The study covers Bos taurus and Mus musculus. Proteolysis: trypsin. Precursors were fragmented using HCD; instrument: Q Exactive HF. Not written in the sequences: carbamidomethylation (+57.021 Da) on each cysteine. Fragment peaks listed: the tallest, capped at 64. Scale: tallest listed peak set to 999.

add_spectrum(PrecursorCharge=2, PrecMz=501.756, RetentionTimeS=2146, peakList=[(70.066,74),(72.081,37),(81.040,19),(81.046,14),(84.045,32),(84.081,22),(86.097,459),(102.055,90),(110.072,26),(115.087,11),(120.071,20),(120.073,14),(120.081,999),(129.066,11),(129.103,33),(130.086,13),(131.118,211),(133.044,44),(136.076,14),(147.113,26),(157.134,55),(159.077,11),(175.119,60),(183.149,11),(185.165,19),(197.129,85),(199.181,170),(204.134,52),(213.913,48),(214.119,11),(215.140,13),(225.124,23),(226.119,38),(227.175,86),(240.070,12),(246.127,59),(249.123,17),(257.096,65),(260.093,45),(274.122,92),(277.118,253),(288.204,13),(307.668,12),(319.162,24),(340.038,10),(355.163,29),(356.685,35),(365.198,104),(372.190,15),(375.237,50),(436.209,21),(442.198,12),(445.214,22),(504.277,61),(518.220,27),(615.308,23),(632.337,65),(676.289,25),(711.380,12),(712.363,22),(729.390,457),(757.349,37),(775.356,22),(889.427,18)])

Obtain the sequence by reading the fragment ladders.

Neutral mass 1001.497 Da (precursor m/z 501.756, 2+).

Reading the y ions from the C-terminus, with water plus a proton (19.018) as the start:
y1 175.119: +156.101 = R
y2 288.204: +113.085 = L/I
y3 375.237: +87.033 = S
y4 504.277: +129.040 = E
y5 632.337: +128.060 = Q
y6 729.390: +97.053 = P
y7 889.427: +160.037 = C(+57.02)
Going from the last y ion to the whole peptide (MH+): 113.08 = L/I

Spectrum assigned to ICPQESLR (calc. 1001.496 Da). The steps do not tell L from I, so the letters chosen there are not shown by the ladders.

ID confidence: 0.99
Peaks accounted for: 70.066: imm. P, 84.045: imm. E-H2O, 86.097: imm. L/I, 102.055: imm. E, 133.044: imm. C(cam), 175.119: y1, 246.127: a2, 274.122: b2, 288.204: y2, 307.668: y5-H2O^2, 355.163: int PQE, 356.685: y6-NH3^2, 365.198: y6^2, 375.237: y3, 436.209: y7-H2O^2, 445.214: y7^2, 504.277: y4, 615.308: y5-NH3, 632.337: y5, 711.380: y6-H2O, 712.363: y6-NH3, 729.390: y6, 889.427: y7